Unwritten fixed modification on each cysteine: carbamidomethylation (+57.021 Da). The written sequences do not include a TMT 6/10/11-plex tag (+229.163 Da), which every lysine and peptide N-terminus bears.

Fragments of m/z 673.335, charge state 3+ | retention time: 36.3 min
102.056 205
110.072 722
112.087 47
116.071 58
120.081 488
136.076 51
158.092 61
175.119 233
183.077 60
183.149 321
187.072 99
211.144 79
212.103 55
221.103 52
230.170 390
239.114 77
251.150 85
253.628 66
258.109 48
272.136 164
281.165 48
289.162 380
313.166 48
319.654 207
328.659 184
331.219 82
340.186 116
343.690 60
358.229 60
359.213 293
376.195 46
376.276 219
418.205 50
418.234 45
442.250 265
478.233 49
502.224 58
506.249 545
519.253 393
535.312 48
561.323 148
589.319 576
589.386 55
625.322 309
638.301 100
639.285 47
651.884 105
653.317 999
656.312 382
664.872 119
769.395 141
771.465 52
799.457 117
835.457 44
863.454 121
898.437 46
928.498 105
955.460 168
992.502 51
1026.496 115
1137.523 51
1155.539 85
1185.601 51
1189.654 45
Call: EM[+15.9949]FPIEAGEIHTENR
Probability: 0.99
Competing matches: nothing close
PTMs: oxidation on M2 | Elemental formula: C84[13C]4H137N22[15N]O29S | Share of listed intensity explained: 87% | Observed mass: 2016.983 Da | Order not shown by the fragments: P4-I5
Annotation:
102.056 E immonium
110.072 H immonium
112.087 R-NH3 immonium
120.081 F immonium
158.092 y1-NH3+
175.119 y1+
183.149 PI-CO internal
187.072 GE internal
211.144 PI internal
221.103 HT-H2O internal
230.170 whole tag
239.114 HT internal
251.150 IH internal
258.109 EAG internal
272.136 y2-NH3+
289.162 y2+
319.654 y5-H2O++
328.659 y5++
331.219 a1+
340.186 PIE internal
359.213 b1+
376.195 y6-H2O++
418.205 y3+
442.250 b2-CH4SO+
478.233 y8++
502.224 y4-NH3+
506.249 b2+
519.253 y4+
589.319 b3-CH4SO+
625.322 a3+
638.301 y5-H2O+
639.285 y5-NH3+
653.317 b3+
656.312 y5+
769.395 y6+
799.457 b5-CH4SO+
835.457 a5+
863.454 b5+
898.437 y7+
928.498 b6-CH4SO+
955.460 y8+
992.502 b6+
1026.496 y9+
1137.523 y10-H2O+
1155.539 y10+
1185.601 b9-CH4SO+

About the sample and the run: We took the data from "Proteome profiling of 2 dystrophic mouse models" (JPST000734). The material is from Mus musculus. Digestion enzyme: trypsin. Fragmentation was carried out by HCD, with Q Exactive as the instrument.